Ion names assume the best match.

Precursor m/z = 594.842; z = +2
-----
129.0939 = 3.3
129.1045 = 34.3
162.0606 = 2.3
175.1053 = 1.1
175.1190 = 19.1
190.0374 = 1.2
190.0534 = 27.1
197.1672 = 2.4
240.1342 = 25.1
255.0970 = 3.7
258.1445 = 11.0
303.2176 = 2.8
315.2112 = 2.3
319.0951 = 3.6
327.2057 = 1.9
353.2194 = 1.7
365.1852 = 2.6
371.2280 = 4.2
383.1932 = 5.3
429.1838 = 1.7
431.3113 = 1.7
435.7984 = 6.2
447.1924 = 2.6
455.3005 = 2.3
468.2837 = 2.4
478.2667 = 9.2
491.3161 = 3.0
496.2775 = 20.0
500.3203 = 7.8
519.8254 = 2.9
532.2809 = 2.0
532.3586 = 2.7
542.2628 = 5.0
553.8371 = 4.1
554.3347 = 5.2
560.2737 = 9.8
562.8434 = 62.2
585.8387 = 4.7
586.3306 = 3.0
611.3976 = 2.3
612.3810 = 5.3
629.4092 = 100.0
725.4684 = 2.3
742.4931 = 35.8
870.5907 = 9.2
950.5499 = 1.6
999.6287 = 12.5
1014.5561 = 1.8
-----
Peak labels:
- 162.0606: a1
- 175.1190: y1
- 190.0534: b1
- 240.1342: int. EK-H2O
- 255.0970: b2-CH4SO
- 258.1445: int. EK
- 303.2176: y2
- 315.2112: y5(2+)
- 319.0951: b2
- 327.2057: int. PTK
- 353.2194: int. EKL-H2O
- 371.2280: int. EKL
- 383.1932: b3-CH4SO
- 429.1838: b3-H2O
- 431.3113: y3
- 435.7984: y7(2+)
- 447.1924: b3
- 455.3005: int. PTKK
- 468.2837: int. EKLP
- 491.3161: y8-H2O(2+)
- 496.2775: b4-CH4SO
- 500.3203: y8(2+)
- 532.2809: a4
- 532.3586: y4
- 542.2628: b4-H2O
- 560.2737: b4
- 562.8434: precursor-CH4SO(2+)
- 585.8387: precursor-H2O(2+)
- 586.3306: precursor-NH3(2+)
- 611.3976: y5-H2O
- 612.3810: y5-NH3
- 629.4092: y5
- 725.4684: y6-NH3
- 742.4931: y6
- 870.5907: y7
- 999.6287: y8
- 1014.5561: b8
Ranking:
#1 (ac)-M(ox)EKLPTKKR, 99%
Modifications: acetylation on the N-terminus and oxidation on M1 | Formula: C51H93N15O15S | Matched intensity: 86% | Taxon: Homo sapiens | Measured neutral mass: 1187.669 Da | Order not fixed by the main ion series: none

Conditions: In terms of species, the sample is from Homo sapiens. Sample details: material: ejaculated spermatozoa. For these spectra the fragmentation method was HCD.